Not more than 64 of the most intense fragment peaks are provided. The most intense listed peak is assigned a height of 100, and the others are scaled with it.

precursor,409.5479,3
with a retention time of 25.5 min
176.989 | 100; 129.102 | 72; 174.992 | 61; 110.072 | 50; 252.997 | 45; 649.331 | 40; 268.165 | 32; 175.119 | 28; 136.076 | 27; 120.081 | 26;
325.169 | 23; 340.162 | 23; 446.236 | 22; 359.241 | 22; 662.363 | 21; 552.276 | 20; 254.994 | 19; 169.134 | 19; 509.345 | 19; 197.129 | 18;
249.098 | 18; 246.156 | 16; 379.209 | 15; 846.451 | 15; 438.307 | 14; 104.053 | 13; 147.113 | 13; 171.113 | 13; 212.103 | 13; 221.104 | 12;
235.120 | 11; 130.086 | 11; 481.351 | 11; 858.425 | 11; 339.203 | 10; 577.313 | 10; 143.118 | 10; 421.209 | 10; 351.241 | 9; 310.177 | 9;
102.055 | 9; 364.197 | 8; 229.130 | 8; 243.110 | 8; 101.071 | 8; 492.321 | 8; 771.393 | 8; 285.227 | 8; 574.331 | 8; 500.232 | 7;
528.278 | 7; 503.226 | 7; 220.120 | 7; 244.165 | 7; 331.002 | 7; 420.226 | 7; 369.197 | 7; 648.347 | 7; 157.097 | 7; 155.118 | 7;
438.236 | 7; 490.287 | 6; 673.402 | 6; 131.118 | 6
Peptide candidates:
  VATPSSALMHGR (confidence 0.90)
PTMs: none | Mass error: -1.5 ppm | Source protein: DREF transcription factor (Dref, O96083) | Species: Drosophila melanogaster | Neutral mass: 1225.622 Da | Order not shown by the fragments: V1-A2, T3-S5, S6-L8, H10-G11
Peak labels: y1 = 175.119; y3 = 369.197; y4 = 500.232; y7 = 771.393; b2 = 171.113; b9 = 858.425; y8-NH3++ = 421.209; b5-H2O = 438.236; a2 = 143.118; a3 = 244.165; M immonium = 104.053; H immonium = 110.072
Likely interfering peptide: KLPVAAPNQYK (3+), giving y1 = 147.113; y2 = 310.177; b4 = 438.307; b5 = 509.345; y4 = 552.276; y5 = 649.331

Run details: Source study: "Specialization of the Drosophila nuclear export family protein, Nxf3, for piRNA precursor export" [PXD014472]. Species: Drosophila melanogaster. Conditions of this sample: strain: w1118; material: ovary; genotype: wild type (control); time: 3-5 days old; treatment: Nxf3 immunoprecipitation; extract: anti-Nxf3 immunoprecipitate, on-bead trypsin digest. The digest was prepared with trypsin. Mass spectrometer: Q Exactive HF. Fragmentation method: HCD.